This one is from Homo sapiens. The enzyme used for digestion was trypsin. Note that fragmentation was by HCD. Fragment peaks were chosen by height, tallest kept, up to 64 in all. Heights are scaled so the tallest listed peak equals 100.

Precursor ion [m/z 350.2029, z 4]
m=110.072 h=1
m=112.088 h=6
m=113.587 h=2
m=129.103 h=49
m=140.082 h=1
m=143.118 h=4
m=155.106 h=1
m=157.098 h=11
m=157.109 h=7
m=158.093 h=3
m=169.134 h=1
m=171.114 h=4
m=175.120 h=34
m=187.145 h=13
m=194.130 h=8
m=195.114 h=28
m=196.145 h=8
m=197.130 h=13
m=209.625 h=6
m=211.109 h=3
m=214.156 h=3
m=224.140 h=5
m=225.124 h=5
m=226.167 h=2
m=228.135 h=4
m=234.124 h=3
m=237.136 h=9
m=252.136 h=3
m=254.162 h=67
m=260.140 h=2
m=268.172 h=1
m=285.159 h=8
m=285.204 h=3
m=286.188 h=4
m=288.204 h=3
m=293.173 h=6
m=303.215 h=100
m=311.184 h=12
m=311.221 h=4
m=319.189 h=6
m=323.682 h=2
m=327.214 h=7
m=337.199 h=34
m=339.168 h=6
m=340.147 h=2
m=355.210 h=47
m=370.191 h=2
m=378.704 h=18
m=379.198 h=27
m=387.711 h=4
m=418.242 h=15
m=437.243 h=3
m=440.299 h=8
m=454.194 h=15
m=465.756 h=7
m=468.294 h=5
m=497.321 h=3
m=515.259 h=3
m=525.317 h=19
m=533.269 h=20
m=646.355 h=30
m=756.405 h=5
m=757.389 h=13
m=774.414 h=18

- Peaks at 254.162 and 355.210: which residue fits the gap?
  It works out to 101.048, which fits threonine (T) (residue mass 101.048).

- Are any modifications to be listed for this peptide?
  No, nothing to report.

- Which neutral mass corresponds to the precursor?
  1396.782 Da, from (m/z − 1.00728) × 4.

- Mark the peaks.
  imm R-NH3 = 112.09 | int GV-CO = 129.10 | int LG-CO = 143.12 | int GV = 157.10 | y1-H2O = 157.11 | y1-NH3 = 158.09 | int LG = 171.11 | y1 = 175.12 | y3^2 = 209.63 | a2 = 226.17 | int VQ = 228.14 | b2-NH3 = 237.14 | b2 = 254.16 | int GVQ = 285.16 | y2-H2O = 285.20 | y2-NH3 = 286.19 | y2 = 303.22 | y5^2 = 323.68 | a3 = 327.21 | b3-H2O = 337.20 | b3 = 355.21 | y6-H2O^2 = 378.70 | y6-NH3^2 = 379.20 | y6^2 = 387.71 | y3 = 418.24 | y7^2 = 437.24 | a4 = 440.30 | y8^2 = 465.76 | b4 = 468.29 | a5 = 497.32 | y4-H2O = 515.26 | b5 = 525.32 | y4 = 533.27 | y5 = 646.36 | y6-H2O = 756.41 | y6-NH3 = 757.39 | y6 = 774.41

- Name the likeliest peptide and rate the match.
    RPTLGVQLDDKR, 99%

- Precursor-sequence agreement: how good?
  The calculated m/z equals 350.2019; accordingly, the error equals +2.7 ppm.

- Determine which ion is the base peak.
  The signal at m/z 303.215 corresponds to y2, namely the last 2 residues (KR), charge 1+.

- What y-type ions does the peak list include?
  y1, y2, y3, y4, y5, y6, y7 and y8.